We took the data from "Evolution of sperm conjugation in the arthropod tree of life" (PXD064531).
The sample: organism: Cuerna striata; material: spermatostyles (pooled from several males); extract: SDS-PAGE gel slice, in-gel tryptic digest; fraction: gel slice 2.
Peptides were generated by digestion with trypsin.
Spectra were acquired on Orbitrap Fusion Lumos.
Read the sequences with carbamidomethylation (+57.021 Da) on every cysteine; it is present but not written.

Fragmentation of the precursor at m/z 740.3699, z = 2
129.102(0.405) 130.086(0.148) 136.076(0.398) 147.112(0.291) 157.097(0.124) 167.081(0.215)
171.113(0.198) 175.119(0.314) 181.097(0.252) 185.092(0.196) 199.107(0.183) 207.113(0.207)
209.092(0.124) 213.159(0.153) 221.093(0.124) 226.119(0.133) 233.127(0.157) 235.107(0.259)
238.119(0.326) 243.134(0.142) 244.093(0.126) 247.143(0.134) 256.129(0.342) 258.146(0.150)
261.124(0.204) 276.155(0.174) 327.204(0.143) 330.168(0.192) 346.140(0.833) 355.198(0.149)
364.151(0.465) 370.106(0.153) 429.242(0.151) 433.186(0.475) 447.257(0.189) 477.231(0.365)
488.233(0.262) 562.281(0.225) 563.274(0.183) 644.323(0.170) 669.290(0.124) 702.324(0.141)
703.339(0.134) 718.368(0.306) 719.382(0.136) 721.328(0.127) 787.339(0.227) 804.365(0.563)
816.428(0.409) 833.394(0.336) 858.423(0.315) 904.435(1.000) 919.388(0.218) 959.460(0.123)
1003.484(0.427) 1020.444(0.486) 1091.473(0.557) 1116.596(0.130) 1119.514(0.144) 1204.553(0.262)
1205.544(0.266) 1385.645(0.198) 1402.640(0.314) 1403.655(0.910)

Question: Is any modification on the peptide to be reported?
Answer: None.

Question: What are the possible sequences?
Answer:
1. FSELVADGVDQTAK, probability 99%

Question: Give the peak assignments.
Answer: 147.112 = y1 +K, 447.257 = y4 +QTA, 562.281 = y5 +D, 718.368 = y7 +GV, 833.394 = y8 +D, 904.435 = y9 +A, 1116.596 = y11 +LV, 235.107 = b2 +FS, 364.151 = b3 +E, 477.231 = b4 +L, 129.102 = y1-H2O, 130.086 = y1-NH3, 429.242 = y4-H2O, 644.323 = y6-NH3, 346.140 = b3-H2O, 207.113 = a2, 244.093 = int(ADG)

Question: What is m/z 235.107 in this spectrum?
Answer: m/z 235.107 is assigned as b2, that is, the first 2 residues (FS), charge 1+.

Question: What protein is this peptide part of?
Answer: Luciferin 4-monooxygenase (g.28566, A0A1B6G620, Cuerna arida), residues 205 to 218.